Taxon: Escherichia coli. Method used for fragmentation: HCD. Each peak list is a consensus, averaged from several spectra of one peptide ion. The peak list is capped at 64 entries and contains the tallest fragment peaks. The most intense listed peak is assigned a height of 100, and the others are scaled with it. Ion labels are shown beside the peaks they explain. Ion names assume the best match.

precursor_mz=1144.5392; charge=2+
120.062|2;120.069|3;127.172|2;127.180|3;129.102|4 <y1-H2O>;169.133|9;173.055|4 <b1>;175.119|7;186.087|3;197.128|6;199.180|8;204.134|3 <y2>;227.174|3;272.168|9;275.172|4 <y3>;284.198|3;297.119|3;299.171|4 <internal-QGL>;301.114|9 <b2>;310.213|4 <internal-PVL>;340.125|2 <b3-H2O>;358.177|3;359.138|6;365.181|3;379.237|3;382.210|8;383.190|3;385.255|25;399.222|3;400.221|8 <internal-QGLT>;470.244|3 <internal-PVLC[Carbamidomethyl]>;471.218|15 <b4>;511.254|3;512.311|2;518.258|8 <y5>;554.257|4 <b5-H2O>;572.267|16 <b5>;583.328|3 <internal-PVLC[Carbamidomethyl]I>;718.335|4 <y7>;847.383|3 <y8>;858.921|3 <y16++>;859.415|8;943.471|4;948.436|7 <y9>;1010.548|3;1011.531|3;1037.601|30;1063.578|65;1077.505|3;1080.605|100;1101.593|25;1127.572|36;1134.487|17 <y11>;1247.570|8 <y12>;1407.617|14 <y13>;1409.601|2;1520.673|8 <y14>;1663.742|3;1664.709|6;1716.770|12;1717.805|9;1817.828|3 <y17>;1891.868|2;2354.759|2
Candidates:
  [Carbamyl]-EQGLTPVLC[Carbamidomethyl]IGETEAENEAGK | very strong
Modifications: carbamylation on the N-terminus and carbamidomethylation on C9
Theoretical neutral mass: 2287.0638 Da
Matched intensity: 27%
Bonds covered: 14 of 20
Protein match: Triosephosphate isomerase (tpiA, P0A858)
Protein positions: 118-138
Species: Escherichia coli
Residues whose order the peaks leave open: G3-L4, P6-V7, G11-E12, A15-E16, N17-E18, G20-K21